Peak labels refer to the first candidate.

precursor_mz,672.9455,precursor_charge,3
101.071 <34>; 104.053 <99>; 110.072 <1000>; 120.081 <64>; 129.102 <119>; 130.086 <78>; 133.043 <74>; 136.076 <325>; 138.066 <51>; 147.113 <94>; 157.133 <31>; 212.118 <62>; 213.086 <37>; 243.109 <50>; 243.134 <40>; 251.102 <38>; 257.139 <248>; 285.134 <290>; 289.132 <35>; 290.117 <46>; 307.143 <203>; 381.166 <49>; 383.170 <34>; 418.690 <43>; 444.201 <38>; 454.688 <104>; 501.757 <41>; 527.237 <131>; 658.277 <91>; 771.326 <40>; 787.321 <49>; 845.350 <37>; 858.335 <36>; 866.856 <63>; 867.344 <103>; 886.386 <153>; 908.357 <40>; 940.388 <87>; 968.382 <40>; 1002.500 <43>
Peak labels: 147.113: y1+, 307.143: y2+, 444.201: y3+, 845.350: y7+, 866.856: y14++, 940.388: y15++, 285.134: b2+, 527.237: b4+, 658.277: b5+, 454.688: b7++, 787.321: b13++, 129.102: y1-H2O+, 130.086: y1-NH3+, 289.132: y2-H2O+, 290.117: y2-NH3+, 858.335: y14-NH3++, 381.166: b3-H2O+, 257.139: a2+, 243.109: NQ internal, 251.102: LD[Cation:Na] internal, 101.071: imm. Q, 104.053: imm. M, 110.072: imm. H, 120.081: imm. F, 133.043: imm. C(cam), 136.076: imm. Y
Likeliest peptide: HFNQMLDYTSAENHC[Carbamidomethyl]K and a sodium ion in place of a proton (+21.982 Da), position not fixed by the fragments
Chance of being right: 90%
Protein's organism: Salmo salar | Neutral mass: 2015.815 Da

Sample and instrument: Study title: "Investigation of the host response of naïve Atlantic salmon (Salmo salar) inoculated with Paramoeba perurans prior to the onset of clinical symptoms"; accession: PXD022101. The sample is from Salmo salar. The sample: material: blood serum. The peptides come from proteins digested with trypsin. Peptides were fragmented with HCD and the spectra were recorded on Q Exactive.